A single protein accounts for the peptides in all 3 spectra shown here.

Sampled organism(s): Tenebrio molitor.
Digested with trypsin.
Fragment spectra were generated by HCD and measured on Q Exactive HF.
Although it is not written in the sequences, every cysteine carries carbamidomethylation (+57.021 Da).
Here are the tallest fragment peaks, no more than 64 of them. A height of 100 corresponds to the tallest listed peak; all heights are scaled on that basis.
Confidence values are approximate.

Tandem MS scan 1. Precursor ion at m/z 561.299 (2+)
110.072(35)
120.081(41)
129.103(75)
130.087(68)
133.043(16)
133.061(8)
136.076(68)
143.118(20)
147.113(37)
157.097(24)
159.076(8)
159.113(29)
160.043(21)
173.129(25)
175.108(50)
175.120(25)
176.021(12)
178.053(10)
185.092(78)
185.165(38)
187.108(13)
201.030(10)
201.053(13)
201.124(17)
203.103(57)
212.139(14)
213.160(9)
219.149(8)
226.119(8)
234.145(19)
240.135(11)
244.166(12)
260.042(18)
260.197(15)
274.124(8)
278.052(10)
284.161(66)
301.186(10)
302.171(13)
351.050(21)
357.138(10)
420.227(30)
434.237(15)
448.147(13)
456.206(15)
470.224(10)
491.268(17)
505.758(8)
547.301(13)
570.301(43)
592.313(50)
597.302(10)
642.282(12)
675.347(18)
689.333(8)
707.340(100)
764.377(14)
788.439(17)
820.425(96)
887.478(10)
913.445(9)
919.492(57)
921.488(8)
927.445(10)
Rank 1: TTVIDTACIK (near certain)
Annotation: y1-H2O 129.103, y1-NH3 130.087, C(cam) immonium 133.043, y1 147.113, internal TV-CO 173.129, a2 175.108, b2-H2O 185.092, internal VI-CO 185.165, internal TV 201.124, b2 203.103, internal VI 213.160, y2 260.197, internal CI 274.124, b3-H2O 284.161, b3 302.171, y3 420.227, internal DTAC 448.147, y4 491.268, y5 592.313, y6-H2O 689.333, y6 707.340, y7 820.425, y8 919.492

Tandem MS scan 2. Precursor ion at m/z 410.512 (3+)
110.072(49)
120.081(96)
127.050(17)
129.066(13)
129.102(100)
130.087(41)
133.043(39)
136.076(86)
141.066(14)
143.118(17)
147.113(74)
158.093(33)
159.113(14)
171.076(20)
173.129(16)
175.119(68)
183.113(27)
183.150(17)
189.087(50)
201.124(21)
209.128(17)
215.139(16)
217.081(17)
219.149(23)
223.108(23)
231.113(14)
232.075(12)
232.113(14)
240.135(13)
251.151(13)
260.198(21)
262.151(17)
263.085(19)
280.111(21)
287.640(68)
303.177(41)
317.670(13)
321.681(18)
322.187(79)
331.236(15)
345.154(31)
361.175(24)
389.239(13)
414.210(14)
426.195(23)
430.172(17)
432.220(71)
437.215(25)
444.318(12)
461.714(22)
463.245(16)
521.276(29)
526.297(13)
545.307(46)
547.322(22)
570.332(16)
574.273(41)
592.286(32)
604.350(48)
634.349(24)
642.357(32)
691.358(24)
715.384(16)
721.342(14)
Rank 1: CFACVECKR (near certain)
Annotation: F immonium 120.081, a1 133.043, y1-NH3 158.093, y1 175.119, a2 280.111, y4-H2O++ 287.640, y6++ 426.195, y7++ 461.714, y3 463.245, y4-H2O 574.273, y4 592.286, y5 691.358

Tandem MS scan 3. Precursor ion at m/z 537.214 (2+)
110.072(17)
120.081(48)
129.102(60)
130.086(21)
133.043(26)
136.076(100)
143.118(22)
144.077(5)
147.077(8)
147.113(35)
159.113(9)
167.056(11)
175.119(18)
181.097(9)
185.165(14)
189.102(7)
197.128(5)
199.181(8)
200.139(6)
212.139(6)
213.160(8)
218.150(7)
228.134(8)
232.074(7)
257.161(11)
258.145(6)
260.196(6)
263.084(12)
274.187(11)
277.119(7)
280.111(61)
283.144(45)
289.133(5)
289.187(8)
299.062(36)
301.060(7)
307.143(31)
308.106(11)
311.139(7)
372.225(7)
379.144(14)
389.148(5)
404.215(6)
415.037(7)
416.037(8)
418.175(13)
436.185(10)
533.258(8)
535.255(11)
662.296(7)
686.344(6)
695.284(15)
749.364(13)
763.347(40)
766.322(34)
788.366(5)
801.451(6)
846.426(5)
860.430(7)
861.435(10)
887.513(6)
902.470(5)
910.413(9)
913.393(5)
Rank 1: CFACVECK (near certain)
Annotation: F immonium 120.081, y1-H2O 129.102, y1-NH3 130.086, a1 133.043, y1 147.113, a2 280.111, y2-H2O 289.133, y2 307.143, b2 308.106, b3 379.144, internal CVE 389.148, y3-H2O 418.175, y3 436.185, y4 535.255, y5 695.284, y6 766.322, y7 913.393
Likely co-fragmented peptide: YFTEEDAAK/2 at m/z 537.24, with y2 218.150, y3 289.187, b2 311.139, y4 404.215, y5 533.258, y6 662.296, y7 763.347, y8 910.413

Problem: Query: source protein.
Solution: LIM zinc-binding domain-containing protein (GEV33_013771, A0A8J6L7Q2).

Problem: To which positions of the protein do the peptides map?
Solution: TTVIDTACIK (262-271), CFACVECK (503-510), CFACVECKR (503-511).

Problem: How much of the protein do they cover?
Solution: The peptides include 19 of the 553 residues of the protein (3%).